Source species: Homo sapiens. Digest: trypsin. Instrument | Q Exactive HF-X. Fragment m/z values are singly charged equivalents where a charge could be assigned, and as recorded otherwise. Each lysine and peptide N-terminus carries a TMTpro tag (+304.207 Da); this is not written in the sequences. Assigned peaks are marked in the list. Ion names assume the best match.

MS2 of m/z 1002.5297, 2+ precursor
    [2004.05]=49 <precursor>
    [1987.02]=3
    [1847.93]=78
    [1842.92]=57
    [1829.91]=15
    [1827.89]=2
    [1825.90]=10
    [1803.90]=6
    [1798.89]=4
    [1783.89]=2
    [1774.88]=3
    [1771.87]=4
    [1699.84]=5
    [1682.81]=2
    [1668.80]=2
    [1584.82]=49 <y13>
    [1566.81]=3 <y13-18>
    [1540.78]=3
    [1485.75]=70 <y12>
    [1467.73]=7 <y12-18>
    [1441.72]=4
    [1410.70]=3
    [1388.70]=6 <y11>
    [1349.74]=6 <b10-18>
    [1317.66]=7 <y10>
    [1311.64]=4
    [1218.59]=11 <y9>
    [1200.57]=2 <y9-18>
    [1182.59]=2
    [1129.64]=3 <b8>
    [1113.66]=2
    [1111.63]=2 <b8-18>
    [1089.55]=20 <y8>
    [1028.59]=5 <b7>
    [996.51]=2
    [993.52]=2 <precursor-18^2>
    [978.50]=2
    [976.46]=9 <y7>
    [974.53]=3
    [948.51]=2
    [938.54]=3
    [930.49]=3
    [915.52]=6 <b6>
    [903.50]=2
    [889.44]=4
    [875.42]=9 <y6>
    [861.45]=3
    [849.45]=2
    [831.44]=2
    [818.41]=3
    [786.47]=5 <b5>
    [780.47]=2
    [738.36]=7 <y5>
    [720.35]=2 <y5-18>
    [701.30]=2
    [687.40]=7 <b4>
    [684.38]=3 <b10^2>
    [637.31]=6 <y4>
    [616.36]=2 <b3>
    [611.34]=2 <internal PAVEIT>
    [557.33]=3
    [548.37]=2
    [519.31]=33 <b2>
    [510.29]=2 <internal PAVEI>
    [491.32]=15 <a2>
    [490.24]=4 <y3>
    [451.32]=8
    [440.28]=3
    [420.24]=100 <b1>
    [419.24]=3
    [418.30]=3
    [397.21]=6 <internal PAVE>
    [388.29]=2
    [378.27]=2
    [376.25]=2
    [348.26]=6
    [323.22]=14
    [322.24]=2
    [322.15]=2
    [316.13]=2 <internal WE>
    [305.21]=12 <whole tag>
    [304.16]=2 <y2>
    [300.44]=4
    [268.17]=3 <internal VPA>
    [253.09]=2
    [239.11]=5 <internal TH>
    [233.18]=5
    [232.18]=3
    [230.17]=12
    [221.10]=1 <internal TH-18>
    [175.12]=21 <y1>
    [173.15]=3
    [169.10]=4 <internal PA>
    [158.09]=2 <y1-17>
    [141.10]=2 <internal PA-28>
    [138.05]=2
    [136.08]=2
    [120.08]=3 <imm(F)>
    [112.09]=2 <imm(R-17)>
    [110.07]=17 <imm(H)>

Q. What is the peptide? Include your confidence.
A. DVPAVEITHTFWER (high)

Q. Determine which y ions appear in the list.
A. y1, y2, y3, y4, y5, y6, y7, y8, y9, y10, y11, y12 and y13.

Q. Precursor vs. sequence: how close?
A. The calculated m/z is 1002.5291, so the error is +0.6 ppm.

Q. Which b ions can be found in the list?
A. b1, b2, b3, b4, b5, b6, b7, b8 and b10.